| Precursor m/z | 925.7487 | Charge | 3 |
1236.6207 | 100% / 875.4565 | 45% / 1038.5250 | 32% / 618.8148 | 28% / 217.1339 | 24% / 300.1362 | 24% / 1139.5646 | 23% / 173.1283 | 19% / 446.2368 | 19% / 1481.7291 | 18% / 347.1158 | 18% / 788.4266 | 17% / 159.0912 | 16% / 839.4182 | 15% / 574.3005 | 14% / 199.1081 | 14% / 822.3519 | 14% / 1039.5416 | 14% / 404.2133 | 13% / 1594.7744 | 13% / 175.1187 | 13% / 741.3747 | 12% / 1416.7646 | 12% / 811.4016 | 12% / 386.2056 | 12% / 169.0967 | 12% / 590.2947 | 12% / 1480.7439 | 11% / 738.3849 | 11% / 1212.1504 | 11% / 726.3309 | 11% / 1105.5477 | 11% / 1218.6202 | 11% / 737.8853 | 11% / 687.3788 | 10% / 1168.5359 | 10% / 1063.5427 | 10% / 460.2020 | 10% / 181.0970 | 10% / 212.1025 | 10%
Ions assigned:
y1	175.12
y4	446.24
y5	574.30
y6	687.38
y7	788.43
y8	875.46
y9	1038.53
y10	1139.56
y11	1236.62
y11²⁺	618.81
y13	1480.74
y15	1594.77
b2	347.12
b3	460.20
y7-NH3²⁺	386.21
y11-H2O	1218.62
int. PT-H2O	181.10
int. PT	199.11
int. GGP	212.10
imm(W)	159.09
Proposed peptides:
  WC(cam)ISMGGC(cam)ASAGGPFPTYSTLQGVDR [99%]
Molecular formula: C119H179N33O38S3 | Calculated monoisotopic mass: 2774.2251 Da | Mass error: -0.3 ppm | Matched intensity: 61% | Bonds covered: 13 of 25 | Precursor neutral mass: 2774.224 Da | Order not fixed by the main ion series: W1-C2, S4-A11, P14-F15, G23-D25

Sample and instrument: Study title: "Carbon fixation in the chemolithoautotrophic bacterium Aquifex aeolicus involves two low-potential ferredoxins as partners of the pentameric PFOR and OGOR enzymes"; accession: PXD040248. The sample was prepared from Aquifex aeolicus. Recorded for this sample: strain: VF5; material: cells; medium: SME mineral medium with thiosulfate under H2/CO2; time: late exponential phase; extract: total protein extract (5% SDS), S-Trap digestion. Digestion of the proteins employed trypsin. MS2 spectra: HCD, acquired on Q Exactive.